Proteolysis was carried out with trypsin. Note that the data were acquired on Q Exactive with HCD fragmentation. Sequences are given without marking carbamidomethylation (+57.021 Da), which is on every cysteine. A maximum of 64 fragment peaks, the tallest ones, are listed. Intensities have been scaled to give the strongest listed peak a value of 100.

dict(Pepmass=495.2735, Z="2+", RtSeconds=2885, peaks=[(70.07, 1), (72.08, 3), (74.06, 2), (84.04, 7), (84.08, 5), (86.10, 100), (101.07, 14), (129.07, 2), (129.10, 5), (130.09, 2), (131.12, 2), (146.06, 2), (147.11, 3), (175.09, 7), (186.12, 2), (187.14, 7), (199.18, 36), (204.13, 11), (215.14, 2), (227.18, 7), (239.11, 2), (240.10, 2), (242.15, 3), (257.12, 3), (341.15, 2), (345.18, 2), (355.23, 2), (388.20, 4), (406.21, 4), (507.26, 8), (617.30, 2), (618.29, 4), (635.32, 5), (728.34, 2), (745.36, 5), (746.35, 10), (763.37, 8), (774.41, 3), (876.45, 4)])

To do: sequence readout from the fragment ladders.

The 2+ precursor ion, m/z 495.2735, has neutral mass 988.532 Da.

Here is the y series, read from the C-terminus and starting from water plus a proton (19.018):
y1 147.11: +128.09 = K
y2 204.13: +57.02 = G
y ion 406.21: +202.08 = a gap that fits A + M, or T + T (order open)
y ion 507.26: +101.05 = T
y ion 635.32: +128.06 = Q
y ion 763.37: +128.05 = Q
y ion 876.45: +113.08 = L/I
End of the y ladder to MH+: 113.09 = L/I

The b series is read from the N-terminus and starts from a proton (1.007):
b2 227.18: +226.17 = a mass that would fit L/I + L/I
b3 355.23: +128.05 = Q

Combined: LLQQT[202.08 Da]GK. These steps give only the mass of each gap. L is written for L/I.

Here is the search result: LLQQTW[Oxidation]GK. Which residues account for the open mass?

The gap of 202.08 is W[Oxidation], calculated 202.074.
Total: 988.534 Da calculated, 988.532 Da from the precursor.

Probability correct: 0.90
What each peak is: [(74.06, "T immonium"), (84.04, "Q-NH3 immonium"), (84.08, "K-NH3 immonium"), (86.10, "L/I immonium"), (101.07, "Q immonium"), (129.10, "y1-H2O"), (130.09, "y1-NH3"), (147.11, "y1"), (186.12, "y2-H2O"), (199.18, "a2"), (204.13, "y2"), (227.18, "b2"), (242.15, "int LQ"), (257.12, "int QQ"), (355.23, "b3"), (388.20, "y3-H2O"), (406.21, "y3"), (507.26, "y4"), (617.30, "y5-H2O"), (618.29, "y5-NH3"), (635.32, "y5"), (745.36, "y6-H2O"), (746.35, "y6-NH3"), (763.37, "y6"), (876.45, "y7")]